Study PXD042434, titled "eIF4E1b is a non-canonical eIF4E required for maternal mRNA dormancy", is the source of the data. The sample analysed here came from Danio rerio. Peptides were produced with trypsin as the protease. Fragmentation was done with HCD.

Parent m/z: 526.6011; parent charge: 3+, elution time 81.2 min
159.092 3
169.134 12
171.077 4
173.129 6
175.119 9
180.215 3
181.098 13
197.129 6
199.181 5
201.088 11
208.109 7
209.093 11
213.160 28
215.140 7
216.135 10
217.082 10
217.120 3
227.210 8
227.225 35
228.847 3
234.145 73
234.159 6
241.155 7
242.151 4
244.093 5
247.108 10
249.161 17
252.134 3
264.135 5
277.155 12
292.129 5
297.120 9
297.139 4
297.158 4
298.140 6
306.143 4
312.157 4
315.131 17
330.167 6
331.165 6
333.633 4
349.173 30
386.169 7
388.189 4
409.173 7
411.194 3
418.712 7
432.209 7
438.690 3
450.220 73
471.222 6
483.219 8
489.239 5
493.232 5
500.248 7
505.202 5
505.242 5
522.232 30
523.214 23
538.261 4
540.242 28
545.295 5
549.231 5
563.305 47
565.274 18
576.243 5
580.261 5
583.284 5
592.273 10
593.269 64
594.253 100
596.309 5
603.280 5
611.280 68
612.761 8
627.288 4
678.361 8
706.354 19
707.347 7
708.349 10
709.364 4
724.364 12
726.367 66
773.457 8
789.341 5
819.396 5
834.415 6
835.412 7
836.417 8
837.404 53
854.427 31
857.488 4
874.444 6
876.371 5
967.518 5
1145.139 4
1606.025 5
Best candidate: QPAENALQYLTDSK, probability 99%
Mods: none; Elemental formula: C68H108N18O25; Bond coverage: 9 of 13; Protein match: E1 ubiquitin-activating enzyme (uba1, A0A8M2B975); Location: 658-671; Measured neutral mass: 1576.781 Da
Fragment annotation:
| m/z | ion |
|---|---|
| 234.145 | y2 |
| 349.173 | y3 |
| 450.220 | y4 |
| 563.305 | y5 |
| 726.367 | y6 |
| 854.427 | y7 |
| 967.518 | y8 |
| 297.158 | b3 |
| 540.242 | b5 |
| 611.280 | b6 |
| 724.364 | b7 |
| 216.135 | y2-H2O |
| 217.120 | y2-NH3 |
| 331.165 | y3-H2O |
| 432.209 | y4-H2O |
| 545.295 | y5-H2O |
| 836.417 | y7-H2O |
| 837.404 | y7-NH3 |
| 418.712 | y7-H2O^2 |
| 208.109 | b2-H2O |
| 209.093 | b2-NH3 |
| 409.173 | b4-NH3 |
| 522.232 | b5-H2O |
| 523.214 | b5-NH3 |
| 593.269 | b6-H2O |
| 594.253 | b6-NH3 |
| 706.354 | b7-H2O |
| 834.415 | b8-H2O |
| 583.284 | a6 |
| 197.129 | internal-LT-H2O |
| 201.088 | internal-AE |
| 215.140 | internal-LT |
| 217.082 | internal-TD |
| 242.151 | internal-LQ |
| 244.093 | internal-EN |
| 249.161 | internal-YL-CO |
| 264.135 | internal-QY-CO |
| 277.155 | internal-YL |
| 292.129 | internal-QY |
| 297.120 | internal-AEN-H2O |
| 298.140 | internal-PAE |
| 312.157 | internal-LTD-H2O |
| 315.131 | internal-AEN |
| 330.167 | internal-LTD |
| 386.169 | internal-AENA |
| 483.219 | internal-PAENA |
| 493.232 | internal-YLTD |
| 596.309 | internal-PAENAL |
| 835.412 | b8-H2O 13C |